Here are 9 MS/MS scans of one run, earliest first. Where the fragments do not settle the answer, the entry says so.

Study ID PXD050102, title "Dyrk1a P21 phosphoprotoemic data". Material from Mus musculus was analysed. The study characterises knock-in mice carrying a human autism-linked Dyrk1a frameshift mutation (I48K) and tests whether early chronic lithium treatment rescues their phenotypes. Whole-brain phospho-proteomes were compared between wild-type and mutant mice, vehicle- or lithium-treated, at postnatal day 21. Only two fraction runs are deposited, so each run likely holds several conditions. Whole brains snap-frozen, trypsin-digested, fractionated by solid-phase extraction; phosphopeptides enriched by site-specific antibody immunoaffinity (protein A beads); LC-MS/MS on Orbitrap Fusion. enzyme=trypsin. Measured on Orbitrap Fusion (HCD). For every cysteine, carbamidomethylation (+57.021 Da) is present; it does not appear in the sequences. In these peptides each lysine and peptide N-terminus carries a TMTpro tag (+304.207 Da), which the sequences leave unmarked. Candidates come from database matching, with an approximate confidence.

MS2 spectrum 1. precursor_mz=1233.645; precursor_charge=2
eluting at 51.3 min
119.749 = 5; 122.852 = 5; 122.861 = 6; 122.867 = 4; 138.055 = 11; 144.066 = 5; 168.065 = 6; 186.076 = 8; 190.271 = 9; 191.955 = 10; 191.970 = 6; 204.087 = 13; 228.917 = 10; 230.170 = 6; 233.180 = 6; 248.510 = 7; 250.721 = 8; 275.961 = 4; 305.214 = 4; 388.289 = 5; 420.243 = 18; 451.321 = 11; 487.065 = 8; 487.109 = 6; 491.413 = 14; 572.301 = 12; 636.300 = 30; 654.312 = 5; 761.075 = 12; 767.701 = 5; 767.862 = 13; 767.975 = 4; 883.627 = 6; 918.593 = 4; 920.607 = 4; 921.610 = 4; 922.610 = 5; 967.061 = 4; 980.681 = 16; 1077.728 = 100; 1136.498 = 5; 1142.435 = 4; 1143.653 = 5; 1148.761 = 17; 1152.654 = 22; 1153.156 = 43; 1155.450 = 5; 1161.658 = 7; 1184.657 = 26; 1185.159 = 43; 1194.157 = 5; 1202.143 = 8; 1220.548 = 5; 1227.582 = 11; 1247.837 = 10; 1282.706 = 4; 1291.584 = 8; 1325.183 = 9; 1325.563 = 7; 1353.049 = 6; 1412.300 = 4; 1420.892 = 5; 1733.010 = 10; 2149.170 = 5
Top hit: DM[Oxidation]S[Phospho]PSEGDVAPPKK
Conf.: highly likely, 85%
Not ruled out: DM[Oxidation]SPS[Phospho]EGDVAPPKK (less likely, 10%)
Same sequence; the site is what is uncertain.
Matched intensity: 45% | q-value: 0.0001 | From protein: Capping protein inhibiting regulator of actin like (Cracdl, E9Q3M9) | Precursor neutral mass: 2465.275 Da
Peak annotations, assuming the first: 1077.728 y4; 1185.159 p-98^2+i; 636.300 b3-98; 1184.657 p-98^2; 420.243 b1; 1148.761 y5; 980.681 y3; 451.321 y1; 1247.837 y6; 1733.010 y11; 1291.584 b10-98; 1325.563 b10-64; 883.627 y2; 1155.450 b8-64; 1220.548 b9-98; 305.214 intact tag

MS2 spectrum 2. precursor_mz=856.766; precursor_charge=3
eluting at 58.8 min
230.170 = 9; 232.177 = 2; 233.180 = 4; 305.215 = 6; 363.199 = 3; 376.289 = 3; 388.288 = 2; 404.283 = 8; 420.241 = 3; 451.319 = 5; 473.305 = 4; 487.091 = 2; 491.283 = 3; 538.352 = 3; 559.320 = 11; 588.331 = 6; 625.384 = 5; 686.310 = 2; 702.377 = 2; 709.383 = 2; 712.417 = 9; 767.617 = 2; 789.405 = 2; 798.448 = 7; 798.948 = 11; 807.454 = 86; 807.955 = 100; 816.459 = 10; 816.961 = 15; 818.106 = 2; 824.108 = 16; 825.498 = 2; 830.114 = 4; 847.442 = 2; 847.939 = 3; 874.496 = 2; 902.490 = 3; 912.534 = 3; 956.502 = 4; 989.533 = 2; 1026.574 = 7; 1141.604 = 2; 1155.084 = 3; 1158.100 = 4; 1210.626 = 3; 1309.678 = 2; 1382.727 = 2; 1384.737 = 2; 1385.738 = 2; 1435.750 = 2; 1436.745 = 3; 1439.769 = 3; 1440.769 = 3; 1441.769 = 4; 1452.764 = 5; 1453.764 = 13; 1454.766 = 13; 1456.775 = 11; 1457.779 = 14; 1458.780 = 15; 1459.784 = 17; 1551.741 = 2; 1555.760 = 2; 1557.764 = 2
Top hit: DAFASTSEGPEKT[Phospho]PVSTR
Conf.: about even, 40%
Not ruled out: DAFAS[Phospho]TSEGPEKTPVSTR (less likely, 25%); DAFASTS[Phospho]EGPEKTPVSTR (less likely, 15%); DAFAST[Phospho]SEGPEKTPVSTR (less likely, 10%)
Same sequence; the site is what is uncertain.
From protein: Soluble lamin-associated protein of 75 kDa (Fam169a, Q5XG69) | Precursor neutral mass: 2567.276 Da
Peak annotations, assuming the first: 824.108 p-98^3; 559.320 y5; 305.215 intact tag; 956.502 b13-98^2; 491.283 b2; 420.241 b1; 363.199 y3; 709.383 b4

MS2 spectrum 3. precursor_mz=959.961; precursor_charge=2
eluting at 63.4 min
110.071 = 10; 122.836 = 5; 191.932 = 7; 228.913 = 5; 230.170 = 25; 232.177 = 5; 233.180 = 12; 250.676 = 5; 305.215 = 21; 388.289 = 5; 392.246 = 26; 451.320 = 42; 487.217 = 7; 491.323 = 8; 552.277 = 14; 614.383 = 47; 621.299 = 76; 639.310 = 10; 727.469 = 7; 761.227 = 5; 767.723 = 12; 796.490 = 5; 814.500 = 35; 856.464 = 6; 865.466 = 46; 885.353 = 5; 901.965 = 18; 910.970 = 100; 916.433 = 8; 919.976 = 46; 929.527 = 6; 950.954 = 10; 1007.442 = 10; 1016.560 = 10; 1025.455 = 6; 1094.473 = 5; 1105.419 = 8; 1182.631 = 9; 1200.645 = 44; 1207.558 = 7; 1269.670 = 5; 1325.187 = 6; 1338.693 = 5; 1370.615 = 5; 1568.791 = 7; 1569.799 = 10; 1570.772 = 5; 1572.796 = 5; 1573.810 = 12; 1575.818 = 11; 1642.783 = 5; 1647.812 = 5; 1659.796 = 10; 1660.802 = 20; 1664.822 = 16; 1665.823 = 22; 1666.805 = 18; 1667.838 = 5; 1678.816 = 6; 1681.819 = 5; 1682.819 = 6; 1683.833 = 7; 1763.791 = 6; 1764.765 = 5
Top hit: SCS[Phospho]PSSDSIYK
Conf.: almost certain, 98%
Not ruled out: none close
Matched intensity: 52% | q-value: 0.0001 | From protein: Embryonal Fyn-associated substrate (Efs, Q64355) | Precursor neutral mass: 1917.907 Da
Peak annotations: 910.970 p-98^2; 621.299 b3-98; 614.383 y2; 1200.645 y8; 451.320 y1; 814.500 y4; 392.246 b1; 305.215 intact tag; 552.277 b2; 1016.560 y6; 1007.442 b7-98; 950.954 p-18^2; 1182.631 y8-18; 1105.419 b7; 1207.558 b9-98; 727.469 y3; 929.527 y5; 1269.670 y9-98; 1370.615 b10-98; 1094.473 b8-98; 885.353 b5-18; 796.490 y4-18

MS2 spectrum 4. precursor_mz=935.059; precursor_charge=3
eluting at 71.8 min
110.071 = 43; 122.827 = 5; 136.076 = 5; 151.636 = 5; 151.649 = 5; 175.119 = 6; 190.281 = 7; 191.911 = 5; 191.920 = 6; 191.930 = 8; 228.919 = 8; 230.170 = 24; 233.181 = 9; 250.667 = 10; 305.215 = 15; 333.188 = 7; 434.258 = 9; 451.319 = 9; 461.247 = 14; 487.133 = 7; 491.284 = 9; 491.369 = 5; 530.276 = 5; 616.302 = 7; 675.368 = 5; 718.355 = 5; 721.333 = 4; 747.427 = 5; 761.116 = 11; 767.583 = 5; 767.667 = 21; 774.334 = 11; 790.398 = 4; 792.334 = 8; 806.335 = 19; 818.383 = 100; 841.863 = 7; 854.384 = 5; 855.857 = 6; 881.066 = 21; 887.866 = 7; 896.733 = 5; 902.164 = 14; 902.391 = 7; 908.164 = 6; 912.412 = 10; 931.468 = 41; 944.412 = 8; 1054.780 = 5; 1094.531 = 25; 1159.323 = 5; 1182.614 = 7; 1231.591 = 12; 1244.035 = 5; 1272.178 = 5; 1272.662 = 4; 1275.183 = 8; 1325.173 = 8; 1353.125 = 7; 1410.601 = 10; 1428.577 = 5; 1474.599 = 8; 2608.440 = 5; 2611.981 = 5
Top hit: EM[Oxidation]GTDGYS[Phospho]DSEHYLPMEGQTR
Conf.: about even, 50%
Not ruled out: EM[Oxidation]GTDGYSDS[Phospho]EHYLPMEGQTR (less likely, 30%); EM[Oxidation]GT[Phospho]DGYSDSEHYLPMEGQTR (less likely, 10%)
Same sequence; the site is what is uncertain.
Precursor neutral mass: 2802.155 Da
Peak annotations, assuming the first: 818.383 y7; 110.071 immonium H; 931.468 y8; 1094.531 y9; 806.335 b12-98^2; 305.215 intact tag; 461.247 y4; 1231.591 y10; 434.258 b1; 1474.599 b11-98; 944.412 b14-98^2; 616.302 y10^2; 902.391 p-98^3; 887.866 b13-98^2; 175.119 y1; 854.384 b5; 136.076 immonium Y; 675.368 b4-64; 721.333 y6

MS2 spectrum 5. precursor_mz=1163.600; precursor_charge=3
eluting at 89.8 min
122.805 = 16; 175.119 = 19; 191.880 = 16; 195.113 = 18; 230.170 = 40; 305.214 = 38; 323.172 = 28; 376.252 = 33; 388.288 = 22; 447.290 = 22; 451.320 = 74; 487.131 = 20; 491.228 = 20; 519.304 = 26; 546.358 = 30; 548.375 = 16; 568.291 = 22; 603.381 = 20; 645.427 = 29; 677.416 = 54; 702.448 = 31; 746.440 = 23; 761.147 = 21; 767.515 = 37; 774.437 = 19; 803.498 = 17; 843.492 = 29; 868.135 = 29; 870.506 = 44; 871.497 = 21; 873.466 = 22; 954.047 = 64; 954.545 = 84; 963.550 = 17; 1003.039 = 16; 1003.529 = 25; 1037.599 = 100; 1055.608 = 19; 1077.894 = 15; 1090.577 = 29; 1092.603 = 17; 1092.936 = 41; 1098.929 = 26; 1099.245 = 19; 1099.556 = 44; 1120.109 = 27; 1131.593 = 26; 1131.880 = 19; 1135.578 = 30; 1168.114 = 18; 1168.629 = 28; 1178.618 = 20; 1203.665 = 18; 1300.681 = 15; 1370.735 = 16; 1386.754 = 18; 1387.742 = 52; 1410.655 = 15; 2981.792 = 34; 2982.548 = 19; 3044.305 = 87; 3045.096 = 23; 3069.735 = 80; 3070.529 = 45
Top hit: AAVGVTGNDITT[Phospho]PPNKEPPPS[Phospho]PEK
Conf.: more likely than not, 75%
Not ruled out: AAVGVTGNDIT[Phospho]TPPNKEPPPS[Phospho]PEK (less likely, 15%)
Same sequence; the site is what is uncertain.
From protein: Microtubule-associated protein 4 (Map4, P27546) | Precursor neutral mass: 3487.778 Da
Peak annotations, assuming the first: 1037.599 y7-98; 954.545 y12-98^2+i; 451.320 y1; 954.047 y12-98^2; 677.416 y3; 870.506 internal-PPNKE; 305.214 intact tag; 376.252 b1; 702.448 b5; 546.358 b3; 1135.578 y7; 843.492 y5-98; 519.304 y7-98^2; 746.440 y4-98; 447.290 b2; 568.291 y7^2; 603.381 b4; 1386.754 b12-98; 803.498 b6; 1003.039 y12^2

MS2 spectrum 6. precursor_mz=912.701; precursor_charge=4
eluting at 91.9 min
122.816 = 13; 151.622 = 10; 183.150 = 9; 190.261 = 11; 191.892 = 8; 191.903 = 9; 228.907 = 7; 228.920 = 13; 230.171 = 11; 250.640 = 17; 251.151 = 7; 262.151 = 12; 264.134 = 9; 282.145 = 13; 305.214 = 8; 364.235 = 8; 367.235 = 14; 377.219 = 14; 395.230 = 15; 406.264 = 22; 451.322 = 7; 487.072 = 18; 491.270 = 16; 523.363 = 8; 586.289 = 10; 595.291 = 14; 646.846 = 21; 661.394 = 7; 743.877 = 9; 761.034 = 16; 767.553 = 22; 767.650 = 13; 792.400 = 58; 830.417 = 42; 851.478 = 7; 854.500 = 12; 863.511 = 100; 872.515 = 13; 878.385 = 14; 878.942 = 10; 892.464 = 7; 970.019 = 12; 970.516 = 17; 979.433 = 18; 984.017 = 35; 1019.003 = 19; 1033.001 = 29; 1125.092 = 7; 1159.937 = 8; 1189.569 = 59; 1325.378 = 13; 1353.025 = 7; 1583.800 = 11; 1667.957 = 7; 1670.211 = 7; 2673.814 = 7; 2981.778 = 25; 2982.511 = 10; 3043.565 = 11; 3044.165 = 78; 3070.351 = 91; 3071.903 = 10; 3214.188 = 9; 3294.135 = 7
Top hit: TPASSSETARPSNS[Phospho]PPLPPSLPLTGTAEEESR
Conf.: less likely, 35%
Not ruled out: TPASS[Phospho]SETARPSNSPPLPPSLPLTGTAEEESR (less likely, 30%); TPASSS[Phospho]ETARPSNSPPLPPSLPLTGTAEEESR (less likely, 15%); TPASSSETARPS[Phospho]NSPPLPPSLPLTGTAEEESR (less likely, 5%); anything else (less likely, 15%)
Same sequence; the site is what is uncertain.
From protein: Echinoderm microtubule-associated protein-like 4 (Eml4, Q3UMY5) | Precursor neutral mass: 3646.775 Da
Peak annotations, assuming the first: 1189.569 y11; 792.400 y15^2; 830.417 b14-98^2; 984.017 b17-98^2; 1033.001 b17^2; 406.264 b1; 646.846 b10^2; 979.433 y9; 395.230 internal-LPPS; 595.291 y11^2; 878.385 y8; 282.145 internal-PPS; 262.151 y2; 1583.800 y15; 2982.511 b27-17; 586.289 y11-18^2; 878.942 b15-98^2; 264.134 internal-PPS-18; 743.877 y14^2; 305.214 intact tag; 661.394 b4

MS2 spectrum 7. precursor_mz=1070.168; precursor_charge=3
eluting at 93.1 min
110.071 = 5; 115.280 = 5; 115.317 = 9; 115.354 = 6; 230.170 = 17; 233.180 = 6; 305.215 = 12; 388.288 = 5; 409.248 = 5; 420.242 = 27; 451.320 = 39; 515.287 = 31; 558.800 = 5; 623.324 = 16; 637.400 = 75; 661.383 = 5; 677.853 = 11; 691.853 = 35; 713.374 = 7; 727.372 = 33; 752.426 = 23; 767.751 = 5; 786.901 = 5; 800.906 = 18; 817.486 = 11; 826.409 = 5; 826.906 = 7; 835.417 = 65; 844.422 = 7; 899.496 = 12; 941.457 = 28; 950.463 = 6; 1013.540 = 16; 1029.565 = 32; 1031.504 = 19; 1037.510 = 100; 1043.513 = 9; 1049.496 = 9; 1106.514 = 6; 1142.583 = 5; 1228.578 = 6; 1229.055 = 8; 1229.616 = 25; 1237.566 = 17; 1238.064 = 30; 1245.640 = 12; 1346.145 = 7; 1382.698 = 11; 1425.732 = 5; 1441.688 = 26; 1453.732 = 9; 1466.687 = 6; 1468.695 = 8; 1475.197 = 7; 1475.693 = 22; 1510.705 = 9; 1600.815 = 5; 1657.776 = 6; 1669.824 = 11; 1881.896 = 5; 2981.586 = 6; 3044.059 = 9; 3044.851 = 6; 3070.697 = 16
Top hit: DLQRPDSEHAFS[Phospho]PDSENFDWK
Conf.: almost certain, 99%
Not ruled out: none close
Matched intensity: 77% | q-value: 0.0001 | From protein: Adenomatous polyposis coli protein (Apc, B2RUG9) | Precursor neutral mass: 3207.482 Da
Peak annotations: 1037.510 p-98^3; 637.400 y2; 835.417 b12-98^2; 451.320 y1; 691.853 b9^2; 727.372 b10^2; 1029.565 b6; 515.287 b6^2; 1238.064 b19-98^2+i; 941.457 b14-98^2; 420.242 b1; 1441.688 y9; 1229.616 y7; 752.426 y3; 800.906 b11^2; 1237.566 b19-98^2; 1013.540 y5; 623.324 b8^2; 1245.640 b8; 899.496 y4; 305.215 intact tag; 1669.824 b12-98; 1382.698 b9; 817.486 b4; 1453.732 b10; 1049.496 b16-98^2; 1510.705 y10-98; 1346.145 y20-98^2; 1106.514 b17-98^2; 1657.776 y11-98; 1142.583 y6; 558.800 b7^2; 110.071 immonium H; 1600.815 b11; 409.248 b4^2; 661.383 b3; 1881.896 b14-98

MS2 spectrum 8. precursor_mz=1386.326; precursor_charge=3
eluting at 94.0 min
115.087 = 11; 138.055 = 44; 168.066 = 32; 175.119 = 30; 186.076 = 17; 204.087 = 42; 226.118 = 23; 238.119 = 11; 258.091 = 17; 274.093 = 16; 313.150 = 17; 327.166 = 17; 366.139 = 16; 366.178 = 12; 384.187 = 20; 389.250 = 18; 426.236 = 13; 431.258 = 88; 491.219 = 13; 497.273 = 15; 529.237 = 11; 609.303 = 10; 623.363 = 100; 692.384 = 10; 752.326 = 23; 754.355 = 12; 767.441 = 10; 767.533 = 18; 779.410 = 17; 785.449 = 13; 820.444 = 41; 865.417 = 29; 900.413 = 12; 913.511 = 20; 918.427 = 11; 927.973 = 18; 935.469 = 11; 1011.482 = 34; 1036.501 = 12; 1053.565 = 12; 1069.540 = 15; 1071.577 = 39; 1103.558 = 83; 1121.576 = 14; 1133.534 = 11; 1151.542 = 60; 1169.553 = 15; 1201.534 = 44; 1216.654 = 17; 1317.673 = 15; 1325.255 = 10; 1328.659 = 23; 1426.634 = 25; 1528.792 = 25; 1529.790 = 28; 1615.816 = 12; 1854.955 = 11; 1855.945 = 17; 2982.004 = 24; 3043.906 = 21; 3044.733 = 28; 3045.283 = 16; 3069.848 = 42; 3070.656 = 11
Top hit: GS[Phospho]PGSIQGTPCPGTQLGPQPAASPSQLPADQS[Phospho]PHTLR
Conf.: highly likely, 90%
Not ruled out: none close
Matched intensity: 66% | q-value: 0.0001 | From protein: Rho GTPase-activating protein 44 (Arhgap44, Q5SSM3) | Precursor neutral mass: 4155.956 Da
Peak annotations: 623.363 y5; 431.258 b2-98; 1103.558 y10-98; 1151.542 b9-18; 1201.534 y10; 820.444 y7-98; 1071.577 b9-98; 1011.482 b7; 175.119 y1; 865.417 b6-18; 1529.790 y14-98+i; 1528.792 y14-98; 1426.634 b11; 1328.659 b11-98; 752.326 b5-18; 226.118 internal-PQ; 913.511 b7-98; 384.187 internal-QGTP; 927.973 y18-98^2; 389.250 y3; 258.091 internal-PC; 1216.654 y11-98; 327.166 internal-PAAS; 1855.945 y18-98+i; 313.150 internal-PSQ; 497.273 internal-PGTQL; 1169.553 b9; 785.449 b6-98; 426.236 internal-PSQL; 1615.816 y15-98; 900.413 y7-18; 918.427 y7; 1854.955 y18-98; 529.237 b2; 935.469 y8-98; 692.384 y6-98

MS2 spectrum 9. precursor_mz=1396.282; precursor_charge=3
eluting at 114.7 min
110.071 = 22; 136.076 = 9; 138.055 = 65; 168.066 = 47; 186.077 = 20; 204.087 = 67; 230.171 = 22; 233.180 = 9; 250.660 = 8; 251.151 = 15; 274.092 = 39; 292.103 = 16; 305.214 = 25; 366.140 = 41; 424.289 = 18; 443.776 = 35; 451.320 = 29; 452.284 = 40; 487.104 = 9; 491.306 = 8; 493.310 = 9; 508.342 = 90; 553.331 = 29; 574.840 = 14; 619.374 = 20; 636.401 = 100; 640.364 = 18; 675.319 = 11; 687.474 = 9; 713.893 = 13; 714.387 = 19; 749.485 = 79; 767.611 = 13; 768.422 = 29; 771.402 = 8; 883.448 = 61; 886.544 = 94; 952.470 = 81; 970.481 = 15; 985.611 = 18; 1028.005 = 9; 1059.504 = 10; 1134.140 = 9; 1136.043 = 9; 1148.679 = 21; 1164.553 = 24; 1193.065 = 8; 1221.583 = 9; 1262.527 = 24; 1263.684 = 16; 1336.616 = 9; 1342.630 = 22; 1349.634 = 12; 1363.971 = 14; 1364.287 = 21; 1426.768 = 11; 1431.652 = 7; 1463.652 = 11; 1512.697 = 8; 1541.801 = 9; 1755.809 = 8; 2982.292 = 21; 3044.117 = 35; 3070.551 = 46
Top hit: FTSQDS[Phospho]PDGQYENSEGGWM[Oxidation]EDYDYVHLQGK
Conf.: almost certain, 99%
Not ruled out: none close
Matched intensity: 60% | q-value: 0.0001 | From protein: Breast cancer anti-estrogen resistance protein 1 (Bcar1, Q61140) | Precursor neutral mass: 4185.824 Da
Peak annotations: 636.401 y3; 886.544 y5; 508.342 y2; 952.470 b6-98; 749.485 y4; 883.448 b5; 452.284 b1; 443.776 y5^2; 451.320 y1; 553.331 b2; 768.422 b4; 305.214 intact tag; 1262.527 b8; 1164.553 b8-98; 110.071 immonium H; 1148.679 y7; 619.374 y3-17; 985.611 y6; 424.289 a1; 640.364 b3; 251.151 internal-HL; 574.840 y7^2; 713.893 y9^2; 1349.634 b10-98; 1426.768 y9; 1059.504 y15^2; 1221.583 b9-98; 493.310 y6^2; 1541.801 y10; 136.076 immonium Y; 771.402 y10^2; 1512.697 b11-98